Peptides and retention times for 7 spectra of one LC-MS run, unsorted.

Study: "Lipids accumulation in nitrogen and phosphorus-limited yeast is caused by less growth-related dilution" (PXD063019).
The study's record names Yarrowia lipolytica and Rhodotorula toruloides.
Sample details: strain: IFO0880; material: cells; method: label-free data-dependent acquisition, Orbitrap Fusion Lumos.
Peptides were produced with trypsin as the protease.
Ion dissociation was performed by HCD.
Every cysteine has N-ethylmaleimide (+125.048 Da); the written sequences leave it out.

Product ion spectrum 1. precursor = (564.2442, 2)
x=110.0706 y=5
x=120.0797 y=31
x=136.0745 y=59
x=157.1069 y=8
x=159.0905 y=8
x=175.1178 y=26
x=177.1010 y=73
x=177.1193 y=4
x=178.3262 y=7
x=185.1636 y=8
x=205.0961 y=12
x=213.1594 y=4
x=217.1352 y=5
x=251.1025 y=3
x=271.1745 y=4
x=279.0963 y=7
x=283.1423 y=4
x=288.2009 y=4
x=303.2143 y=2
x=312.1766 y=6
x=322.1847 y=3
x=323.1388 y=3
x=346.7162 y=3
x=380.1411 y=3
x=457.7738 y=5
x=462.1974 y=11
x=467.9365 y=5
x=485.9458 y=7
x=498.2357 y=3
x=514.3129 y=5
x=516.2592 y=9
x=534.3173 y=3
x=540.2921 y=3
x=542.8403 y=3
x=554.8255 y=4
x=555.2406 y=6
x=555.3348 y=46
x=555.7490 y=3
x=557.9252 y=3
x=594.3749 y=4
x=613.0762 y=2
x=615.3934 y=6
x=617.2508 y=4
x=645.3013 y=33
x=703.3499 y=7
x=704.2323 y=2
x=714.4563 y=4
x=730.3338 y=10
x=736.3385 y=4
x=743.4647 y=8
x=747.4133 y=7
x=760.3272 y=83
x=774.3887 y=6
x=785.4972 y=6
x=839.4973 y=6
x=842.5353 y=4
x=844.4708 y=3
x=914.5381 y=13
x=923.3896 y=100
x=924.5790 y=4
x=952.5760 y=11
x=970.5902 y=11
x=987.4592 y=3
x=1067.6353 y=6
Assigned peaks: y1 +R (175.1178), y2 +L (288.2009), y3 +C (516.2592), y4 +E (645.3013), y5 +D (760.3272), y6 +Y (923.3896), y6 2+ (462.1974), b2 +GF (205.0961), y1-H2O (157.1069), y2-NH3 (271.1745), a2 (177.1010), precursor-H2O 2+ (555.2406), internal YD-CO (251.1025), internal YD (279.0963), imm. F (120.0797), imm. Y (136.0745)
Top candidate: GFYDECLR 99%
RT: 60.6 min

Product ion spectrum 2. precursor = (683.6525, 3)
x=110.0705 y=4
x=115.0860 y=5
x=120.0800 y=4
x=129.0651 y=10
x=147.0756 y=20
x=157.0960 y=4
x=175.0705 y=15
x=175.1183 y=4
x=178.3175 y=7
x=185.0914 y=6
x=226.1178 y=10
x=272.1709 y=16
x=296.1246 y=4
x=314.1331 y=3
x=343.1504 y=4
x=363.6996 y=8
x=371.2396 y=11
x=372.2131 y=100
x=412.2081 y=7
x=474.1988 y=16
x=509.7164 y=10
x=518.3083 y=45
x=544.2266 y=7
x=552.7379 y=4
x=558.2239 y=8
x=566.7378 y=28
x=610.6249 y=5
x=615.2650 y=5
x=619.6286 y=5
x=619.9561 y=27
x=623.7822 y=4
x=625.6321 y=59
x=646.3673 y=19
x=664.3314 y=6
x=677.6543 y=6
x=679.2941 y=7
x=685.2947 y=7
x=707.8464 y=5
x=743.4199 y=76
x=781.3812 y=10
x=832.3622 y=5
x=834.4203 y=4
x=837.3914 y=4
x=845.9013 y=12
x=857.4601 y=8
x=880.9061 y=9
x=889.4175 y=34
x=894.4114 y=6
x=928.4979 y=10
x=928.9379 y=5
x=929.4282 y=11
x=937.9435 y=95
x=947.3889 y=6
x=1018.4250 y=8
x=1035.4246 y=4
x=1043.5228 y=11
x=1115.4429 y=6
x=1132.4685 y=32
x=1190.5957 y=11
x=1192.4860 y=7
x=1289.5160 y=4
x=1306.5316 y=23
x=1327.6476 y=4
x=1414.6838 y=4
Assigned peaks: y1 +R (175.1183), y2 +P (272.1709), y3 +V (371.2396), y4 +F (518.3083), y5 +Q (646.3673), y6 +P (743.4199), y6 2+ (372.2131), y7 +N (857.4601), y8 +A (928.4979), y9 +D (1043.5228), y10 +F (1190.5957), y11 +H (1327.6476), y11 2+ (664.3314), y12 +S (1414.6838), y12 2+ (707.8464), y13 2+ +F (781.3812), y14 2+ +E (845.9013), y15 2+ +S (889.4175), y16 2+ +P (937.9435), y16 3+ (625.6321), b2 +SS (175.0705), b11 (1192.4860), b12 +N (1306.5316), y6-NH3 2+ (363.6996), y14-NH3 2+ (837.3914), y15-NH3 2+ (880.9061), y16-H2O 2+ (928.9379), y16-NH3 2+ (929.4282), b12-NH3 (1289.5160), a2 (147.0756), precursor-H2O 3+ (677.6543), internal SP-CO (157.0960), internal SP (185.0914), internal PQ (226.1178), internal PSE-H2O (296.1246), internal PSE (314.1331), internal PSEFSH (685.2947), imm. H (110.0705), imm. F (120.0800)
Top candidate: SSPSEFSHFDANPQFVPR 99%
RT: 58.5 min

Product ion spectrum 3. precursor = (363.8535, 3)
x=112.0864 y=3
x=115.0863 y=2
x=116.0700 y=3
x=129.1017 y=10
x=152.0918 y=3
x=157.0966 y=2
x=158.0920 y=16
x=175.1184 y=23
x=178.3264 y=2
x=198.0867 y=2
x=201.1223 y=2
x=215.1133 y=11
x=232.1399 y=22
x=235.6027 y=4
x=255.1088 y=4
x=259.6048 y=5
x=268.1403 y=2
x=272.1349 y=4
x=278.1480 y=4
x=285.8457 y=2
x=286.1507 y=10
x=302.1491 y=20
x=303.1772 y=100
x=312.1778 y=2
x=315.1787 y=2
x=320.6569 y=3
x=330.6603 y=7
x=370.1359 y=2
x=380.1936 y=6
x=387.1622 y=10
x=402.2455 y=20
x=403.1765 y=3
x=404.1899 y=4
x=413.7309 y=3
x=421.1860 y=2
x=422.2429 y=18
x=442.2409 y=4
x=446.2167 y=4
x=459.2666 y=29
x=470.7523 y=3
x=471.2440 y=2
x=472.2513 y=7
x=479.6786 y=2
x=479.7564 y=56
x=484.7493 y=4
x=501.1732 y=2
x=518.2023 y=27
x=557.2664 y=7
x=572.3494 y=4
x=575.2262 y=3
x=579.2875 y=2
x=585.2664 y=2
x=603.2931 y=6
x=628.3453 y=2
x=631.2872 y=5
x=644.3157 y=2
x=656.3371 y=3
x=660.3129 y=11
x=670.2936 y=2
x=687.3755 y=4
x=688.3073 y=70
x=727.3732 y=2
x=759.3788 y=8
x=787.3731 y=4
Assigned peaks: y1 +R (175.1184), y2 +G (232.1399), y3 +A (303.1772), y3 2+ (152.0918), y4 +V (402.2455), y5 +G (459.2666), y6 +L (572.3494), y7 +D (687.3755), y8 2+ +R (422.2429), y9 2+ +D (479.7564), b3 +MDR (403.1765), b4 +D (518.2023), b4 2+ (259.6048), b5 +L (631.2872), b6 +G (688.3073), b7 +V (787.3731), y1-NH3 (158.0920), y2-NH3 (215.1133), y3-NH3 (286.1507), y5-NH3 (442.2409), y8-NH3 2+ (413.7309), y9-H2O 2+ (470.7523), y9-NH3 2+ (471.2440), b4-NH3 (501.1732), b6-H2O (670.2936), a5 (603.2931), a6 (660.3129), a7 (759.3788), internal GV-CO (129.1017), internal GV (157.0966), internal DR (272.1349), internal DRD (387.1622), imm. R-NH3 (112.0864)
Top candidate: MDRDLGVAGR 99%
RT: 26.3 min

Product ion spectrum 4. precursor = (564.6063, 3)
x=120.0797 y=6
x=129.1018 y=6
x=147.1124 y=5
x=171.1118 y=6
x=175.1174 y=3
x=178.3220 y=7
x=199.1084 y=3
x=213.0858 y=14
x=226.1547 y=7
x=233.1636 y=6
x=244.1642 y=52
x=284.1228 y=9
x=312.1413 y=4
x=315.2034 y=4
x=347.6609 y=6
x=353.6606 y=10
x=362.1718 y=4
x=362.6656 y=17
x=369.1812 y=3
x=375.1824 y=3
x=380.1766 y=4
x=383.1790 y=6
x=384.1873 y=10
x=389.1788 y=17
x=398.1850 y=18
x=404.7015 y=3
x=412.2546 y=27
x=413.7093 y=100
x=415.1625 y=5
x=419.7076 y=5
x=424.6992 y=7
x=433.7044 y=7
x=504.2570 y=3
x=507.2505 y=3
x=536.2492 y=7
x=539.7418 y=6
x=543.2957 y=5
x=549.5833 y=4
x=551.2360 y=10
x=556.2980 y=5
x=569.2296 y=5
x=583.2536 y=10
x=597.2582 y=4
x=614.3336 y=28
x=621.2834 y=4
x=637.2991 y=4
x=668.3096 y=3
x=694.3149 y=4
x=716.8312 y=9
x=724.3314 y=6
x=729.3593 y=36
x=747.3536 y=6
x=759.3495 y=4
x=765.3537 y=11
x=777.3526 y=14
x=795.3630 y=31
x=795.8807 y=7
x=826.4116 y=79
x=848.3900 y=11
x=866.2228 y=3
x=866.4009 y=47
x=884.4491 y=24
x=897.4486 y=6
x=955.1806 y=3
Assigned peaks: y1 +K (147.1124), y2 +P (244.1642), y3 +A (315.2034), y4 +P (412.2546), y5 +M (543.2957), y6 +A (614.3336), y7 +D (729.3593), y8 +P (826.4116), y8 2+ (413.7093), y9 +A (897.4486), y15 2+ (747.3536), y16 2+ +P (795.8807), b2 +TP (199.1084), b6 (637.2991), b7 +S (724.3314), b7 2+ (362.6656), b8 +A (795.3630), b8 2+ (398.1850), b9 +A (866.4009), b9 2+ (433.7044), b11 2+ +PD (539.7418), y1-H2O (129.1018), y2-H2O (226.1547), y8-H2O 2+ (404.7015), b5-H2O (504.2570), b7-H2O 2+ (353.6606), b8-H2O (777.3526), b8-H2O 2+ (389.1788), b9-H2O (848.3900), b9-H2O 2+ (424.6992), a2 (171.1118), internal PD (213.0858), internal APD (284.1228), internal PDAM (415.1625), internal PVSHD (536.2492), internal PDAMPA (583.2536)
Top candidate: TPVSHDSAAPDAMPAPK 99%
RT: 31.1 min

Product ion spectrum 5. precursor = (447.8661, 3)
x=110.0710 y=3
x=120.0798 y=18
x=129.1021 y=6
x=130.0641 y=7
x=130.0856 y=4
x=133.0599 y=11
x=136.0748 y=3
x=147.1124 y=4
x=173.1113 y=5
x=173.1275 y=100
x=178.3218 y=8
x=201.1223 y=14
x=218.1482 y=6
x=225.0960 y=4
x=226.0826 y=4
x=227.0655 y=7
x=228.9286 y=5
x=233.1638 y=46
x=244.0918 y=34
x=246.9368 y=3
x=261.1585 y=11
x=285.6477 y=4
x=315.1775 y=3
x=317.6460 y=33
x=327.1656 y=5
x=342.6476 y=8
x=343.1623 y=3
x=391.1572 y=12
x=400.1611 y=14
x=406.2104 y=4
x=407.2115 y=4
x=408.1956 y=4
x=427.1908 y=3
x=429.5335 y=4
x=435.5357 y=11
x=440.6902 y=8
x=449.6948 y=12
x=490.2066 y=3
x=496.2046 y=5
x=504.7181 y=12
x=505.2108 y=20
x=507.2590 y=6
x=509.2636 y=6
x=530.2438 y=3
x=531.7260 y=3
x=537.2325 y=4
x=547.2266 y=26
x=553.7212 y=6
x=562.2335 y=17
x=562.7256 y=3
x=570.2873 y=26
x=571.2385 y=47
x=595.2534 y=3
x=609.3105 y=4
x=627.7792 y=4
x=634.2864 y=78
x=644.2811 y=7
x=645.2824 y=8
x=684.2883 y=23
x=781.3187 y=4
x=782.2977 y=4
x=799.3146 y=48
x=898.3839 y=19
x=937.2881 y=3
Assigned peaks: y3 +SCR (490.2066), y4 +G (547.2266), y5 +H (684.2883), y5 2+ (342.6476), y6 +N(deam) (799.3146), y6 2+ (400.1611), y7 +V (898.3839), y7 2+ (449.6948), y9 2+ +DQ (571.2385), y10 2+ +L (627.7792), b2 +SL (201.1223), y6-H2O 2+ (391.1572), y7-H2O 2+ (440.6902), y8-H2O 2+ (504.7181), y8-NH3 2+ (505.2108), y9-H2O 2+ (562.2335), y9-NH3 2+ (562.7256), a2 (173.1275), internal DQ (244.0918), internal DQV (343.1623), imm. H (110.0710)
Top candidate: SLDQVN(deam)HGSCR 99%
RT: 27.1 min

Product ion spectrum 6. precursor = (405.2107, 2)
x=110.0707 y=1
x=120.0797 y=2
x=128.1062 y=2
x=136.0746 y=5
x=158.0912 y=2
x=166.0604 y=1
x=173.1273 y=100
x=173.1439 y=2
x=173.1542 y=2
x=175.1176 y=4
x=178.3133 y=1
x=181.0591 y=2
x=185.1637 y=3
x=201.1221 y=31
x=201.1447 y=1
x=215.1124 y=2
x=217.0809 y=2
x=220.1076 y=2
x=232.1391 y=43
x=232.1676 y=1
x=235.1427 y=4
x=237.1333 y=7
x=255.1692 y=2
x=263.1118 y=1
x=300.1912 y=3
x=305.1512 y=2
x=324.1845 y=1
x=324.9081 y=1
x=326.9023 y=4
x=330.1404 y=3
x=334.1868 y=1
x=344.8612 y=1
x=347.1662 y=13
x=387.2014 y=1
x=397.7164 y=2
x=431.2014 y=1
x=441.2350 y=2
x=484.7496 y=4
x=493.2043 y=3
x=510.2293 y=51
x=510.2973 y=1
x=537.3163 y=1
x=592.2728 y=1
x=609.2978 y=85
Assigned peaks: y1 +R (175.1176), y2 +G (232.1391), y3 +D (347.1662), y4 +Y (510.2293), y5 +V (609.2978), y5 2+ (305.1512), b2 +SL (201.1221), b3 +V (300.1912), y1-NH3 (158.0912), y2-NH3 (215.1124), y3-NH3 (330.1404), y4-NH3 (493.2043), y5-NH3 (592.2728), a2 (173.1273), imm. Y (136.0746)
Top candidate: SLVYDGR 98%
RT: 29.1 min

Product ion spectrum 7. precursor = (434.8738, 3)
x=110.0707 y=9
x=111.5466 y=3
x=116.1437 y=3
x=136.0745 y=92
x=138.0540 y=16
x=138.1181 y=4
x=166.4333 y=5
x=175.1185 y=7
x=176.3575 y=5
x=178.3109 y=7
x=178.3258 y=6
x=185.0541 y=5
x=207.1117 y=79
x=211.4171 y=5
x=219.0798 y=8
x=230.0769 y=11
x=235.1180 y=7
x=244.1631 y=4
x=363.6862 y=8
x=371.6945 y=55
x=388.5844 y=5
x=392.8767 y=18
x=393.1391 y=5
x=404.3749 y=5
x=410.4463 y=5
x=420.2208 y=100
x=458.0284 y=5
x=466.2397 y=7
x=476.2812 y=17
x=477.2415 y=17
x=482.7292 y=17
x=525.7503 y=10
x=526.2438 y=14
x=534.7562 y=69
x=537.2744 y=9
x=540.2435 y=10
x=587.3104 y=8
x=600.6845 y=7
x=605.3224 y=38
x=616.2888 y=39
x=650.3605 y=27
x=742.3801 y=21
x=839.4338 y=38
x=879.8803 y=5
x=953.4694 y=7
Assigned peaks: y1 +R (175.1185), y4 +TLS (476.2812), y5 +E (605.3224), y6 +H (742.3801), y6 2+ (371.6945), y7 +P (839.4338), y7 2+ (420.2208), y8 +N (953.4694), y8 2+ (477.2415), y9 2+ +D (534.7562), y10 2+ +Y (616.2888), y5-H2O (587.3104), y9-H2O 2+ (525.7503), y9-NH3 2+ (526.2438), a2 (207.1117), internal DN (230.0769), internal PH (235.1180), internal YDN (393.1391), imm. H (110.0707), imm. Y (136.0745)
Top candidate: AYDNPHETLSR 99%
RT: 22.0 min